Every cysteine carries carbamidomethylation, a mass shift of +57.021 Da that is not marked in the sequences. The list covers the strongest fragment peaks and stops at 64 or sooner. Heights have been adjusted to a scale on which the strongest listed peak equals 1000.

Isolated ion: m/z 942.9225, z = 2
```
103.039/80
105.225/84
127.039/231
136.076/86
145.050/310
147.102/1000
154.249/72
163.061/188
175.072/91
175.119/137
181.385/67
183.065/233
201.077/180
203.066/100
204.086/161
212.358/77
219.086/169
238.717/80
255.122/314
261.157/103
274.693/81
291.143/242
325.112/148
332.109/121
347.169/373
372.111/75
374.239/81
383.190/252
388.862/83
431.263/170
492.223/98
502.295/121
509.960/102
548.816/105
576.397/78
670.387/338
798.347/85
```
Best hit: SDEYGGGGSYNQPAAGLNK
Confidence: good, 90%
Other candidates: -
PTMs: none
Formula: C79H117N23O31
Theoretical neutral mass: 1883.8286 Da
Intensity explained: 19%
Bonds covered: 7 of 18
Observed mass: 1883.830 Da
Residues whose order the peaks leave open: S1-D2, Y4-Q12, P13-A14, N18-K19
Fragment ions: {"immonium Y": 136.076, "a2": 175.072, "b2": 203.066, "y2": 261.157, "b3": 332.109, "y3": 374.239, "y4": 431.263, "y5": 502.295, "y7": 670.387}

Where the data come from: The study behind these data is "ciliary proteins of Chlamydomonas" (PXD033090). Biological source: Chlamydomonas reinhardtii. Sample details: strain: 21gr (CC-1690, mt+); genotype: wild type; material: cilia. The protease here was trypsin. Run on Q Exactive HF, fragmented with HCD.